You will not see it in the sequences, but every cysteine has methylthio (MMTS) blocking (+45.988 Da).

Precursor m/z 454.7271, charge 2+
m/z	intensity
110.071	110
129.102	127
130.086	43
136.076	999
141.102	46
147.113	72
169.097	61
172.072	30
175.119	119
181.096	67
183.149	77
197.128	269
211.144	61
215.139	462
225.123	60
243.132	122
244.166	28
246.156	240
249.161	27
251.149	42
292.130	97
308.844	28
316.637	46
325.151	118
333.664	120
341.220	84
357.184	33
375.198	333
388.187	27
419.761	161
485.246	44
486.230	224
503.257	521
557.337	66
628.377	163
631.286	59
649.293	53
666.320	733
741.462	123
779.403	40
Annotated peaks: y1 (175.119), y2 (246.156), y3 (375.198), y4 (503.257), y5 (666.320), y5++ (333.664), y6 (779.403), b2 (243.132), y3-H2O (357.184), y4-H2O (485.246), y4-NH3 (486.230), y5-NH3 (649.293), y5-NH3++ (325.151), b2-H2O (225.123), b3-H2O (388.187), a2 (215.139), YQ internal (292.130), Imm-Y (136.076)
Sequence: ELYQEAR
Estimated confidence: 99%
Modifications: none | Molecular formula: C39H61N11O14 | Measured neutral mass: 907.440 Da | Order not shown by the fragments: none

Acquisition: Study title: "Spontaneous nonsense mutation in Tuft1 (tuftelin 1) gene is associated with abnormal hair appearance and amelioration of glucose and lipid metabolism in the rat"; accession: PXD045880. Source organism: Rattus norvegicus. Proteolysis: trypsin. MS2 spectra: HCD, acquired on Orbitrap Exploris 480.